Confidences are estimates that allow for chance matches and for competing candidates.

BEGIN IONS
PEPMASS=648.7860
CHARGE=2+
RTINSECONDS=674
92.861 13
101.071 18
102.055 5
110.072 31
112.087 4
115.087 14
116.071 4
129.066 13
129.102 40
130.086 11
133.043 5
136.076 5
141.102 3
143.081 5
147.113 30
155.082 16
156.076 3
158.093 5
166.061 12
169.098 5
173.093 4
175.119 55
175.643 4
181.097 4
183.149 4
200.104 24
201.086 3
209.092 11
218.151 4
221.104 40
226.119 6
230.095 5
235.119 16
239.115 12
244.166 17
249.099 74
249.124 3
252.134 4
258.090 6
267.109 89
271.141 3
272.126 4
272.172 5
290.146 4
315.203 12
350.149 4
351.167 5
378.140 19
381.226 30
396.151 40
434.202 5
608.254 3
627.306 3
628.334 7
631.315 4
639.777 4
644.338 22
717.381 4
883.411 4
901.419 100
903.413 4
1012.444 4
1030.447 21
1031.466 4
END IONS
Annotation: y1 +R = 175.119, y2 +D = 290.146, y4 +GS = 434.202, y6 +PI = 644.338, y8 +PC(cam) = 901.419, b2 +EH = 267.109, b3 +E = 396.151, y1-NH3 = 158.093, y6-NH3 = 627.306, y8-H2O = 883.411, y9-H2O = 1012.444, b2-H2O = 249.099, b3-H2O = 378.140, a1 = 102.055, a2 = 239.115, p-H2O++ = 639.777, internal-PC(cam)-CO = 230.095, internal-PC(cam) = 258.090, immonium H = 110.072, immonium R-NH3 = 112.087, immonium C(cam) = 133.043
Interpretation: EHEPC(cam)PIGSDR (prob. 0.99)
Mods: carbamidomethylation on C5
Chemical formula: C52H81N17O20S
Matched intensity: 53%
Bonds covered: 6 of 10
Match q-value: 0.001
Precursor neutral mass: 1295.557 Da
Residues the ladder does not order: E1-H2, P4-C5, P6-I7, G8-S9

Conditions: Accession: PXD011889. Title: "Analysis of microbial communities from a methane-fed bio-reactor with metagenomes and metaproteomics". Microbial communities from a methane-fed bioreactor using selenate as the electron acceptor were studied to link community members to methane oxidation and selenate reduction. Metagenomes from biological replicates served as the protein database for metaproteomic detection of expressed proteins. Urea lysis with sonication, reduction/alkylation, two-step trypsin digestion, high-pH reverse-phase fractionation pooled into four fractions; nanoLC (EASY-nLC 1000) C18 gradient, NSI, Q Exactive Plus data-dependent MS/MS (top 20). Recorded for this sample: organism: bioreactor microbial community (Methylocystis, Pseudoxanthomonas, Meiothermus); treatment: methane with selenate as electron acceptor. Cleaved with trypsin. Recorded with HCD fragmentation (instrument: Q Exactive Plus).